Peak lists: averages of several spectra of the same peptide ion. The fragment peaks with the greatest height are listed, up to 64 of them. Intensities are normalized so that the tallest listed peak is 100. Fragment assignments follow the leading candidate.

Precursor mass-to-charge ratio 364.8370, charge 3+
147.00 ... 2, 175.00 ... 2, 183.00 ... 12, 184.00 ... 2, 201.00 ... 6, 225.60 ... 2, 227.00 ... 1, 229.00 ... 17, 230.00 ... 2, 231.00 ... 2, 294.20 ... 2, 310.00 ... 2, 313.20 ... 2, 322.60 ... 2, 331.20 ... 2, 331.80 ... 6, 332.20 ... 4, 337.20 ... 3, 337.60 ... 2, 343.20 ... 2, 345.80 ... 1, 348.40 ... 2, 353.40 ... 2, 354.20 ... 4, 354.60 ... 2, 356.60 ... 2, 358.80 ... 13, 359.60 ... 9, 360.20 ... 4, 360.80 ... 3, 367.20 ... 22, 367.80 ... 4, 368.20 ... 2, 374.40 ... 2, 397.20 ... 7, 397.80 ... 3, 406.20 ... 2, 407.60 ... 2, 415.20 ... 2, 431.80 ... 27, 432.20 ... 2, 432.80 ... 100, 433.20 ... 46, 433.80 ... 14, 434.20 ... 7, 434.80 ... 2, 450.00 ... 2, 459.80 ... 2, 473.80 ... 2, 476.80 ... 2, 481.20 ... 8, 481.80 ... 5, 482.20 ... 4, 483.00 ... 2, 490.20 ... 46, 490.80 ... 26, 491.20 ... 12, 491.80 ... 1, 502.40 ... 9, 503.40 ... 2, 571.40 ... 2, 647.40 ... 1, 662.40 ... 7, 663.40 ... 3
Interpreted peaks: b2 = 229.00 | y5^2 = 331.80 | y6^2 = 397.20 | y7^2 = 432.80 | y8-H2O^2 = 481.20 | y8^2 = 490.20 | y4 = 502.40 | y4 M+1 = 503.40 | y5 = 662.40 | y5 M+1 = 663.40
Potential peptides:
1. LDAMC[Carbamidomethyl]HAFK - 99%
Molecular formula: C47H73N13O13S2
Share of listed intensity explained: 41%
Bond coverage: 5 of 8

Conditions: Species sampled: Danio rerio. The technique used to fragment the peptides was CID. Fragments were measured at unit resolution, so match them within 0.5 m/z.